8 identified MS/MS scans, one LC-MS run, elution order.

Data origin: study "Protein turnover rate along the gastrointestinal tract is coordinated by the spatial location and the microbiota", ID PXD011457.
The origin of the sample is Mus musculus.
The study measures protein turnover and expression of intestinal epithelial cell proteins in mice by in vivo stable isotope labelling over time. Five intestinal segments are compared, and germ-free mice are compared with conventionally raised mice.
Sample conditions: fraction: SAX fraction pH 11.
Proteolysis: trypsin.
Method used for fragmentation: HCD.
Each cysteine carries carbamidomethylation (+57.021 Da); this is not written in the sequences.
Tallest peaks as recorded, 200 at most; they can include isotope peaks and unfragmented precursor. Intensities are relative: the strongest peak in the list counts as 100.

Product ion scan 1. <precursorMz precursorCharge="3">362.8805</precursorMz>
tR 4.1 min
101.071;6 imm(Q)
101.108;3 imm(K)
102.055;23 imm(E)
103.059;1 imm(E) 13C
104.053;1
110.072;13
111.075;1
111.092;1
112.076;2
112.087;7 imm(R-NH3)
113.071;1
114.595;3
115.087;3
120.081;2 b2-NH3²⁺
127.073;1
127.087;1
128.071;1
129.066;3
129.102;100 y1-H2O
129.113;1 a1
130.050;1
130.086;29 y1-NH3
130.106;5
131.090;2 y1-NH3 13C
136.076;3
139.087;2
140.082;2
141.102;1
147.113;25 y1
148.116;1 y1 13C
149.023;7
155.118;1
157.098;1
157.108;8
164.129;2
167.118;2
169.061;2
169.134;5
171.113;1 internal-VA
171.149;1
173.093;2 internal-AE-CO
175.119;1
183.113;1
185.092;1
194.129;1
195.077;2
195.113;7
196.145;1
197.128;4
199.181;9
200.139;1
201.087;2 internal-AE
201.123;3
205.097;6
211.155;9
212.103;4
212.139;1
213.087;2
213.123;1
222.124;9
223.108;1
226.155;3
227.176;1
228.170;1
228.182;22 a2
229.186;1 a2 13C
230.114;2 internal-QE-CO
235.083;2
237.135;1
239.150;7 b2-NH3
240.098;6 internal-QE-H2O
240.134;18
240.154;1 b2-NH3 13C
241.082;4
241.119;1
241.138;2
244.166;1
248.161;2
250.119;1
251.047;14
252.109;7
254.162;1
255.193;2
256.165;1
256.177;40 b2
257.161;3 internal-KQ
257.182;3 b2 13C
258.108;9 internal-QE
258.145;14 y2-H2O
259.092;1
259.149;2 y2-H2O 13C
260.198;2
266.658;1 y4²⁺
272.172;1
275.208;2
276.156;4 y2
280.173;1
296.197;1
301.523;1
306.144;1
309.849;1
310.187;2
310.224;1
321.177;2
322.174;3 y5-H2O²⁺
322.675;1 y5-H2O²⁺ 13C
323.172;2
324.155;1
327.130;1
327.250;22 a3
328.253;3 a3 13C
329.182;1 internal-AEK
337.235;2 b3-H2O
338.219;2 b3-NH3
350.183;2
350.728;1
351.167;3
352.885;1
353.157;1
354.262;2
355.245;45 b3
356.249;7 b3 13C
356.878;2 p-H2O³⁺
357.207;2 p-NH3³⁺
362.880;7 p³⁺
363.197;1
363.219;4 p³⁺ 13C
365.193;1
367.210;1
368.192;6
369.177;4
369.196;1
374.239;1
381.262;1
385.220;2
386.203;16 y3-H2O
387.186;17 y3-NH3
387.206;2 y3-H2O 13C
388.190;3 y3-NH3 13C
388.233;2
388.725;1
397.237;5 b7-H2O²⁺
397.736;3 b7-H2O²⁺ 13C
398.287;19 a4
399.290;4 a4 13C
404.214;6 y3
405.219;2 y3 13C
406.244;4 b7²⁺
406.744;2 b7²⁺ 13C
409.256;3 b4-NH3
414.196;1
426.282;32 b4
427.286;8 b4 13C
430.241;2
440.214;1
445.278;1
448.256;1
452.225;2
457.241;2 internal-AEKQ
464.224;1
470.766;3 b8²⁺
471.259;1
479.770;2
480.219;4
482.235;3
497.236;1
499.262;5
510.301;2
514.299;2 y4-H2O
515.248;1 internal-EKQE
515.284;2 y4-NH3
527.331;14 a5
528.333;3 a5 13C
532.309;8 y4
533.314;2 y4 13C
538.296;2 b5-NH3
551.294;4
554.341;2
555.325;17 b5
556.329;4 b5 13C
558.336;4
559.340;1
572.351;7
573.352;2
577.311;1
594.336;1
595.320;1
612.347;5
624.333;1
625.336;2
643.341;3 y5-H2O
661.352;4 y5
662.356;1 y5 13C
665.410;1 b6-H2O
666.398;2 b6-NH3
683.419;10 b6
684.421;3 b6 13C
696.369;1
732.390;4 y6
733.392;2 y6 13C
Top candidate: RVVAEKQEK
Match confidence: high
Bonds covered: 7 of 8; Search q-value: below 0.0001

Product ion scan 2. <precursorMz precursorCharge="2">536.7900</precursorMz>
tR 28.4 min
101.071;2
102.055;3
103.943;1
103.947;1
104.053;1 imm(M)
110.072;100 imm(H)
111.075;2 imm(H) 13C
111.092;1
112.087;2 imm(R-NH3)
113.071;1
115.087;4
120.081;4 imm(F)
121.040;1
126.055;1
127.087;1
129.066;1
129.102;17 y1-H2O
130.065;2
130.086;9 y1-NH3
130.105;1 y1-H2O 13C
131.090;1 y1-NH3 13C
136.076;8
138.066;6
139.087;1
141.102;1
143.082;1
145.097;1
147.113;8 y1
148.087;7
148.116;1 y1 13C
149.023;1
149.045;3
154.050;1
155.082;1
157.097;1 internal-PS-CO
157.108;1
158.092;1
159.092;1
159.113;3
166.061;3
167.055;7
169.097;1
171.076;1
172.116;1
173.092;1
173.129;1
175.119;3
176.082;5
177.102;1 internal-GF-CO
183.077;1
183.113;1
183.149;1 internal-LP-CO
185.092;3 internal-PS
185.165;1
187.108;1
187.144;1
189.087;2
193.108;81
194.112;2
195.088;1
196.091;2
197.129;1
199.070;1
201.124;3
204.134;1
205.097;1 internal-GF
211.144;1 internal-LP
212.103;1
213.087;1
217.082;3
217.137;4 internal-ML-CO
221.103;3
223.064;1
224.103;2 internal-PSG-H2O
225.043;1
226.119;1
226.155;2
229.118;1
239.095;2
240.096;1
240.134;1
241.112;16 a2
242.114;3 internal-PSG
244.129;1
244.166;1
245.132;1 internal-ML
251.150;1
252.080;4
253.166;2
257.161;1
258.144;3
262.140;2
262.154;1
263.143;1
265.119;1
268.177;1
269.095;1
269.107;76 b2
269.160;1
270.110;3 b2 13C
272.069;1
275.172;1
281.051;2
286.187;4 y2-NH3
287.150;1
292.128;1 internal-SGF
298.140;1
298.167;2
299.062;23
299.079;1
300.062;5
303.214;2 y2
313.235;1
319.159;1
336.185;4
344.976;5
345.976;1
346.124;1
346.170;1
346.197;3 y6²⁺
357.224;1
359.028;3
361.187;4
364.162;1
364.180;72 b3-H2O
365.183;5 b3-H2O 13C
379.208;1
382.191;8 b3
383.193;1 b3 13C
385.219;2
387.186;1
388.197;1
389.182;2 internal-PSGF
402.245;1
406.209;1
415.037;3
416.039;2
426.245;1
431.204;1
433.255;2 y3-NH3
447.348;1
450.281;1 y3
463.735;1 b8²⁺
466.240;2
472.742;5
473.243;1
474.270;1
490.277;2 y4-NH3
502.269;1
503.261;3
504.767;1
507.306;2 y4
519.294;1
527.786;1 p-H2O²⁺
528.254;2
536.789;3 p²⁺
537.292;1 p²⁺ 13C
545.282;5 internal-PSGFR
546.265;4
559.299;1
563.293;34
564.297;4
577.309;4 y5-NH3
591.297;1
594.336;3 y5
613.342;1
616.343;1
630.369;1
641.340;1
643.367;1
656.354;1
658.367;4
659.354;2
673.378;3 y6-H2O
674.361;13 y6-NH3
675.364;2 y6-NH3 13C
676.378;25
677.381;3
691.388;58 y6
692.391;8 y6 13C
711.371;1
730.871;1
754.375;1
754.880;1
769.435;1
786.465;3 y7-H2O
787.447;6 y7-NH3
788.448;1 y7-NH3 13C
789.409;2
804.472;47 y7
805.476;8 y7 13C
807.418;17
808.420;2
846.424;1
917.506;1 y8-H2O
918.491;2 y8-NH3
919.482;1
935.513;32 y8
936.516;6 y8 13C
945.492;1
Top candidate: HMLPSGFRK
Match confidence: high
Bonds covered: 8 of 8; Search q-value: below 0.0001

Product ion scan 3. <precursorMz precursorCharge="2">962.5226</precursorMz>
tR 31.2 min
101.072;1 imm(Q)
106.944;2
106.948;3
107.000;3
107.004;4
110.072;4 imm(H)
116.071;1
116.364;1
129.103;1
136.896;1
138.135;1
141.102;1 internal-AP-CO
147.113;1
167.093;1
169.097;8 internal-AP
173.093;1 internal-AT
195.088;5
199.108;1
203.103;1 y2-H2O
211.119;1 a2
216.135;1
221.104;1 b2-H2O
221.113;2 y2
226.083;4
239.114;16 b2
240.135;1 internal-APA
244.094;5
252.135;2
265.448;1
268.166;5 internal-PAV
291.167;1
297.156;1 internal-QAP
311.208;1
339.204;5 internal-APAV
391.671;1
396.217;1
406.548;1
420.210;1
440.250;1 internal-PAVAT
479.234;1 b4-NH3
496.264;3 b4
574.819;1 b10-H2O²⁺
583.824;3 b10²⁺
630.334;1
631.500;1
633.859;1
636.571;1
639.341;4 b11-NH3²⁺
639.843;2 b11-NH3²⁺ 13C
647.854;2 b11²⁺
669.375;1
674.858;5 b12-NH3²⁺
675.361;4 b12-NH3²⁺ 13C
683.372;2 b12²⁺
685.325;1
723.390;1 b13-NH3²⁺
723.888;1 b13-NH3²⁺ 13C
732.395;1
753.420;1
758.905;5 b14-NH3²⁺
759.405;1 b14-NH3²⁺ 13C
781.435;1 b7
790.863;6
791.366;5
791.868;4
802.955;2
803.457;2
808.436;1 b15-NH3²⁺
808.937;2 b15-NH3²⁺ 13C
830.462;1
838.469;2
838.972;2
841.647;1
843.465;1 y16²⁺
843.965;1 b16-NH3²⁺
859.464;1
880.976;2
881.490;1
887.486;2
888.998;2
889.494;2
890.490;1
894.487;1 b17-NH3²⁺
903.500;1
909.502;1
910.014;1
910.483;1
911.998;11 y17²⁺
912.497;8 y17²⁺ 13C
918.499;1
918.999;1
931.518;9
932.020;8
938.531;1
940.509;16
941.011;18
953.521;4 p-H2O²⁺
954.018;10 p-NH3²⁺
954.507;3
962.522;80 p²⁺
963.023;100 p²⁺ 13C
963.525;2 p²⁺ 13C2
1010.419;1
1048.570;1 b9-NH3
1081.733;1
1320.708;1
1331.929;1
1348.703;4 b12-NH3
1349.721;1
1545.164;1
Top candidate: THTRVSVQRTQAPAVATT
Match confidence: high
Bonds covered: 8 of 17; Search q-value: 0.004

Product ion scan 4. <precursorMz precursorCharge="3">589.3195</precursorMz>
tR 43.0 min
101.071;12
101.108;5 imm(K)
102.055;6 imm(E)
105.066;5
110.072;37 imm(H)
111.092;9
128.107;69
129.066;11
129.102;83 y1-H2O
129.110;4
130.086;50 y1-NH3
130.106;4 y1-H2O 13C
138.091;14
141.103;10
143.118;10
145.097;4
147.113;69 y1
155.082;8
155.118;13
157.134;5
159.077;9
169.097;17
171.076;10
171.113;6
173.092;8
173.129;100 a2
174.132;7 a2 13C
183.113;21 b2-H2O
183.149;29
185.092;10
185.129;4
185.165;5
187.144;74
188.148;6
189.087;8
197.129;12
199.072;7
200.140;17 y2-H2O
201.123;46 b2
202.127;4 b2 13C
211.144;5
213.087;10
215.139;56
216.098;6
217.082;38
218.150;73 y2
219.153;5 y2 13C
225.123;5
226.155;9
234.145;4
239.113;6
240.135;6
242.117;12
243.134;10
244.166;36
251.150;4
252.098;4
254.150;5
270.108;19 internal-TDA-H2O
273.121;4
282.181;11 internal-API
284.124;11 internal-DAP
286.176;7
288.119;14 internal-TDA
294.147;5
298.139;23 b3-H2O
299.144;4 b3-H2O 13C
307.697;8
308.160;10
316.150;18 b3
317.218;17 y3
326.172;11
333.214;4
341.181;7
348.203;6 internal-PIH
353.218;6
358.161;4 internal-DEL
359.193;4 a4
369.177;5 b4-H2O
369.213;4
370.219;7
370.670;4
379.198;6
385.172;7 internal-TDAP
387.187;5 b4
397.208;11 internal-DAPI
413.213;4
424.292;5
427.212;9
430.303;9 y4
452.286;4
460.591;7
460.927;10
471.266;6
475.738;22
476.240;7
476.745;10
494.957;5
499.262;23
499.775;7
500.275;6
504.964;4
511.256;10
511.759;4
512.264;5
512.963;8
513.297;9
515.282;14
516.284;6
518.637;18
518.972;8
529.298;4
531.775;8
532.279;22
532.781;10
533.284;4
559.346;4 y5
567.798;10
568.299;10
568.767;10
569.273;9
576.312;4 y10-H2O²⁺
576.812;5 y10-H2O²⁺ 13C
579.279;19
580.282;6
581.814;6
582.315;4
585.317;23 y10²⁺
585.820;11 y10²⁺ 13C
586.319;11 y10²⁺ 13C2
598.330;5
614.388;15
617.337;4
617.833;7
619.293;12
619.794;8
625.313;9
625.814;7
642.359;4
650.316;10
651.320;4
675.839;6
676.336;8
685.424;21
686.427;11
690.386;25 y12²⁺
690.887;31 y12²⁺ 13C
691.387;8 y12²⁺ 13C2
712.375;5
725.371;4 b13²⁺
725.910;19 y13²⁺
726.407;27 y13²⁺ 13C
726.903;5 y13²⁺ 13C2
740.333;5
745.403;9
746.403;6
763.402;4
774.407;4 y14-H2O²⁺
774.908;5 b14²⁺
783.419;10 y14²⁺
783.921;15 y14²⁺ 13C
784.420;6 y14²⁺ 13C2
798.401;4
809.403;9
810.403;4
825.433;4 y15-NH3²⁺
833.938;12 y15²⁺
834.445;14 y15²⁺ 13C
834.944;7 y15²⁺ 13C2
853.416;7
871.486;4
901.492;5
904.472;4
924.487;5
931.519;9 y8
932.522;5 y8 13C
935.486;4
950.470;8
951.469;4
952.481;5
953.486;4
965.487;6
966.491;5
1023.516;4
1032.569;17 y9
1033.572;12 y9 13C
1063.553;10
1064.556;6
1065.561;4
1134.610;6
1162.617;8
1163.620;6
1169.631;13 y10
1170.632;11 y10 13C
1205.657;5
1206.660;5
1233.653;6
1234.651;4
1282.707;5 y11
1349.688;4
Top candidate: VTDAPIHTTRDELVAK
Match confidence: high
Bonds covered: 13 of 15; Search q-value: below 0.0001

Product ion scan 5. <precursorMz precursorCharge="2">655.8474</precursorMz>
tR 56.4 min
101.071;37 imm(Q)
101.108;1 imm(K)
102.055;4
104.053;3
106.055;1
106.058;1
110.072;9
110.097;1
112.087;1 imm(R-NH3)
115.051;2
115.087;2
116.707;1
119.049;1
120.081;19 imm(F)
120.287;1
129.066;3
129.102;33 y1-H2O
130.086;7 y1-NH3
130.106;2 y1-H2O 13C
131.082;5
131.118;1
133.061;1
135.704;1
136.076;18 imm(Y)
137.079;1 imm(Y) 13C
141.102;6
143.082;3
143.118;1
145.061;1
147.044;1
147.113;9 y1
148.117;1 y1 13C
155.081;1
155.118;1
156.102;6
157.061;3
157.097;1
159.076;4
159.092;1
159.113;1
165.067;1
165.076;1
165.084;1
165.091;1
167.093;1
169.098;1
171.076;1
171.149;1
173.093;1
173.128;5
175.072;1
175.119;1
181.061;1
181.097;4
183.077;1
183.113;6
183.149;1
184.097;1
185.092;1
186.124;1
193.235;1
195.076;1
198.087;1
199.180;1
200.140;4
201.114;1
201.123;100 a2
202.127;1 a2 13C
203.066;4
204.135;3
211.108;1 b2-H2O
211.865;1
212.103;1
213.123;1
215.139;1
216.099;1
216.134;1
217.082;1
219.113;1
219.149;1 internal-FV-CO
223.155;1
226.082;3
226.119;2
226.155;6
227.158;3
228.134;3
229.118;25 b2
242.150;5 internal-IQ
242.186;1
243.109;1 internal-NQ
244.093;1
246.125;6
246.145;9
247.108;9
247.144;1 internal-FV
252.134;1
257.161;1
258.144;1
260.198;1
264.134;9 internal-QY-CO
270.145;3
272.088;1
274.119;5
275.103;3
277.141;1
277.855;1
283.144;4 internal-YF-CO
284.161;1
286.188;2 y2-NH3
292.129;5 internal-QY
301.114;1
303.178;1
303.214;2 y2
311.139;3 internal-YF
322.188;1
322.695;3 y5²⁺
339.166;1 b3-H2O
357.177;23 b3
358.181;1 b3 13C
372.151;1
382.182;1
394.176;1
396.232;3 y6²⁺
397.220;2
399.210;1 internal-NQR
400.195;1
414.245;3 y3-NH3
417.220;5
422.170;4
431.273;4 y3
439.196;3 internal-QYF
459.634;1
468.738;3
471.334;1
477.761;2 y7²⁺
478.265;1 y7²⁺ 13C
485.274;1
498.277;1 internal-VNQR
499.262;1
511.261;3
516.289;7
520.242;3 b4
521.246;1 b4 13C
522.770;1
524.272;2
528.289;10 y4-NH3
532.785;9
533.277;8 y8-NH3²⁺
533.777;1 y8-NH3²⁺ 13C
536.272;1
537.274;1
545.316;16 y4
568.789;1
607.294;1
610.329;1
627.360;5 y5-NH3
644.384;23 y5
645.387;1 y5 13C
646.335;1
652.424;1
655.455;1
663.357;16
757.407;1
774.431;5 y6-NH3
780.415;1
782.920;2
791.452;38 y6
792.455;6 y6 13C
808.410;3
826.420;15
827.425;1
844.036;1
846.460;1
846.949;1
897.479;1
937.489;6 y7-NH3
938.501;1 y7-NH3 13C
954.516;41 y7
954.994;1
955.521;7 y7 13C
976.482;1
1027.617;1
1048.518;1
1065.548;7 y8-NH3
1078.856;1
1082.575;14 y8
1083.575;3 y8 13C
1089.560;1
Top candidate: DIQYFVNQRK
Match confidence: high
Bonds covered: 8 of 9; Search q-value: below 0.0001

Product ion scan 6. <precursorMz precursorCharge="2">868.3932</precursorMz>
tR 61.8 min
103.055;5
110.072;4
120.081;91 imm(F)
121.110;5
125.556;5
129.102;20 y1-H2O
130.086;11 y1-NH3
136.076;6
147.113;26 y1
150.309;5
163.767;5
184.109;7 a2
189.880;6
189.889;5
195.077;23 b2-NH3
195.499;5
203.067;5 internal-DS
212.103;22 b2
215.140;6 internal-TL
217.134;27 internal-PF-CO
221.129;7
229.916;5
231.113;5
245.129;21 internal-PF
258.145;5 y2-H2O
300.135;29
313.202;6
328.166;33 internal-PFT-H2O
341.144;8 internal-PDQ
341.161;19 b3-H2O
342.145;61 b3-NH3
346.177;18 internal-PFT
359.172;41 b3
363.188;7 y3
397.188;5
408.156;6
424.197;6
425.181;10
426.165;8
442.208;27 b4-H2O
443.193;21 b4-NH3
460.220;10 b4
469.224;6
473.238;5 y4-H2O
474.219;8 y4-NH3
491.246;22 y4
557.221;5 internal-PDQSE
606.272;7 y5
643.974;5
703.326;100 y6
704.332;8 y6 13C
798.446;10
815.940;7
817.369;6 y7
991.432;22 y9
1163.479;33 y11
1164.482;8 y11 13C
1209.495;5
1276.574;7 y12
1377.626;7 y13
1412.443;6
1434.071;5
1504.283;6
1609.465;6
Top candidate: NPFTLGDSSNPDQSEK
Match confidence: high
Bonds covered: 11 of 15; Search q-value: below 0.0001

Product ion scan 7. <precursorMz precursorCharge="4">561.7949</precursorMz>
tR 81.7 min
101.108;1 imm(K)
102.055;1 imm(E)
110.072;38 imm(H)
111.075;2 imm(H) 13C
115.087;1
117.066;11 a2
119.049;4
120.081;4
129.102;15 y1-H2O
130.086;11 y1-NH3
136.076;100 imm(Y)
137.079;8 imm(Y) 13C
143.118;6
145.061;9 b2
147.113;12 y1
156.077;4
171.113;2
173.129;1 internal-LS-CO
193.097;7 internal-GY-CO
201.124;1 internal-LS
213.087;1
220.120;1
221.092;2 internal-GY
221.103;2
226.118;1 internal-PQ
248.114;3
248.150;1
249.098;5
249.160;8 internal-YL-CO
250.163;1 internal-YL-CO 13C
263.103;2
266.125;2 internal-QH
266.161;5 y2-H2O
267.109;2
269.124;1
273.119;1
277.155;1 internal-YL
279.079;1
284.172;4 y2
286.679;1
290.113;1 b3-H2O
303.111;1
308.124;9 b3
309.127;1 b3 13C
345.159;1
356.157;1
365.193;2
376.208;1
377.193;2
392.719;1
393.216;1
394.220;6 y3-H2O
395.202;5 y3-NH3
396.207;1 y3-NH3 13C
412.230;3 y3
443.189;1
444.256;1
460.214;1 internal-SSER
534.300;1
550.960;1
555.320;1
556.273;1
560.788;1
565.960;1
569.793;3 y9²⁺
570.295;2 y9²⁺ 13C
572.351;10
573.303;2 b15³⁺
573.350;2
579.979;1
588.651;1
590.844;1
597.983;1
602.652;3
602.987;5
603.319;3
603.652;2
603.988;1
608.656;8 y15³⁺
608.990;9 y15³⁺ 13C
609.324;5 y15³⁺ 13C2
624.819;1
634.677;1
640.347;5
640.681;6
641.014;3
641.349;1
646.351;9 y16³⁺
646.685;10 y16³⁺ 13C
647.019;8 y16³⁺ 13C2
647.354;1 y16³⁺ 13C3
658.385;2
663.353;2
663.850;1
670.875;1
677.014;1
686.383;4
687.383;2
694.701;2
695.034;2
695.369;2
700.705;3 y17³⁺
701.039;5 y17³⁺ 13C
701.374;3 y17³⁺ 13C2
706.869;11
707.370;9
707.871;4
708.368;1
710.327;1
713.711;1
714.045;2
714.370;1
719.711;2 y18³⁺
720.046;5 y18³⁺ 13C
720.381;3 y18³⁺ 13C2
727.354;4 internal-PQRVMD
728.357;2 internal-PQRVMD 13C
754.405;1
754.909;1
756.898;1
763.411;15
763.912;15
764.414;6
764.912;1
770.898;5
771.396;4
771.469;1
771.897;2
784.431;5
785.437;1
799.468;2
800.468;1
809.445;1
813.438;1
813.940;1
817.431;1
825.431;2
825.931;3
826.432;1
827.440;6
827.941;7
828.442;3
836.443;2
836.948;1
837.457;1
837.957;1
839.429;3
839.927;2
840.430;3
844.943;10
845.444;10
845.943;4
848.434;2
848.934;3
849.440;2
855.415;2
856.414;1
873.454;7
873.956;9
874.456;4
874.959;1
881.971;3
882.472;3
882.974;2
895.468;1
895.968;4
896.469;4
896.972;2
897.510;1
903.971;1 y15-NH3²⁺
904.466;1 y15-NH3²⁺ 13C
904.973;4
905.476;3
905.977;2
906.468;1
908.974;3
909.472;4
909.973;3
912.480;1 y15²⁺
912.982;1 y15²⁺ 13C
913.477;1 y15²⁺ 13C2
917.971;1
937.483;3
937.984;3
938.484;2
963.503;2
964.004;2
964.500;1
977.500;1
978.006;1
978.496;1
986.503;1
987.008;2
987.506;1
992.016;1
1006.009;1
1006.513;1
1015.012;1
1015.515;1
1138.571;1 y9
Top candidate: SGYLSSERLIPQRVMDQHK
Match confidence: high
Bonds covered: 9 of 18; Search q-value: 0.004

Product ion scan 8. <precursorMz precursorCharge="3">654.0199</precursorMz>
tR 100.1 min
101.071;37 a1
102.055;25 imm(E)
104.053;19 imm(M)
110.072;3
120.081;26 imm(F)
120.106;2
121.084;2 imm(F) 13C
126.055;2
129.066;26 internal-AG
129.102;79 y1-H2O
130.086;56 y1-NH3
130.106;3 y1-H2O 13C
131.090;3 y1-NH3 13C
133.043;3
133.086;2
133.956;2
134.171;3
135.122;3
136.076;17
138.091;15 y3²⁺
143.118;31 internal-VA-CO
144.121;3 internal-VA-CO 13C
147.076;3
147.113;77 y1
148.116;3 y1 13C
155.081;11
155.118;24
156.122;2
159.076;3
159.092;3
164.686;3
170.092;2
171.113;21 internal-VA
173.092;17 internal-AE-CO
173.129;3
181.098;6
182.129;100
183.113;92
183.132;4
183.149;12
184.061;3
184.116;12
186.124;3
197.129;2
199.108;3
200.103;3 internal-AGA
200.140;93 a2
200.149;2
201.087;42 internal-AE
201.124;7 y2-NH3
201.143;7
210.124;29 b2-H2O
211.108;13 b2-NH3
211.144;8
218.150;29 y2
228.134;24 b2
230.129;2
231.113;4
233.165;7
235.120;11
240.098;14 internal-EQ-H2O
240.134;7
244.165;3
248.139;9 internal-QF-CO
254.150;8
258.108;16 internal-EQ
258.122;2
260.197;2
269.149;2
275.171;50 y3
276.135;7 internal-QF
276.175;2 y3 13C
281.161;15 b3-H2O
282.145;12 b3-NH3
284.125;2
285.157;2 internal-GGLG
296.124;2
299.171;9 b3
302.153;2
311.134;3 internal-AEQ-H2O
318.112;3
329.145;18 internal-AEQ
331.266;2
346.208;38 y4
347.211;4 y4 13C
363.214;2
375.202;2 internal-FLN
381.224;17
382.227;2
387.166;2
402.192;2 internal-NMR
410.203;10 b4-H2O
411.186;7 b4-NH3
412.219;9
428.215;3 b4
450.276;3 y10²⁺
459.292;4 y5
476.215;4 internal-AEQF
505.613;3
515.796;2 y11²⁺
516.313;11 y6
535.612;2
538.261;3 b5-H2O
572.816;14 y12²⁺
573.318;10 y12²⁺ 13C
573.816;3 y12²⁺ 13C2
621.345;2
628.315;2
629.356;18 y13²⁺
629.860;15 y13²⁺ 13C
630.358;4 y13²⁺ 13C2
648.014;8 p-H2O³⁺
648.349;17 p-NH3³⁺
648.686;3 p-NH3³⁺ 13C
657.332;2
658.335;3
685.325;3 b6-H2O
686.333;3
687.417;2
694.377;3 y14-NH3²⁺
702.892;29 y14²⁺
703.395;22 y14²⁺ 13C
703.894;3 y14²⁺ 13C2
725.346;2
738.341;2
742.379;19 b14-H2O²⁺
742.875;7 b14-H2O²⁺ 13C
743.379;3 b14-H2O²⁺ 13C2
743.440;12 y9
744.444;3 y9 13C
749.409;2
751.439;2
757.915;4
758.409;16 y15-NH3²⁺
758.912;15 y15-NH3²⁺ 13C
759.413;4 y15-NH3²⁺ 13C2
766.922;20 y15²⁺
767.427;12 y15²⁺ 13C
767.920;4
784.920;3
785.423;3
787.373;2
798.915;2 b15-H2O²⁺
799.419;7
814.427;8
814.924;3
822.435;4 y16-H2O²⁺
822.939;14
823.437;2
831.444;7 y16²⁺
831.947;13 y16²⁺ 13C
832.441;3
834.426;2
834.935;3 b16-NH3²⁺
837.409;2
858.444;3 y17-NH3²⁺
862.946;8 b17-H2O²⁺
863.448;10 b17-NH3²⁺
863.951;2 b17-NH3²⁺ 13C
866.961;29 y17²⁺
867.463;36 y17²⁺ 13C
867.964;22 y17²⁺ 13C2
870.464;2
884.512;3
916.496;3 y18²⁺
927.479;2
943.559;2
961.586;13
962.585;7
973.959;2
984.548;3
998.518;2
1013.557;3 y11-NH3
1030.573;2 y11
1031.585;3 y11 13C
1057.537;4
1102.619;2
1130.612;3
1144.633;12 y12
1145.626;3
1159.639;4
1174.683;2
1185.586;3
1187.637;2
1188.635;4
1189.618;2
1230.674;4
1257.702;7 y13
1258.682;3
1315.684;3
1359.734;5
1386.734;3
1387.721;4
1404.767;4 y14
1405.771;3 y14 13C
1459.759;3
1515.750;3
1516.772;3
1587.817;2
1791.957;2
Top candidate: QVAEQFLNMRGGLGLAGAK
Match confidence: high
Bonds covered: 16 of 18; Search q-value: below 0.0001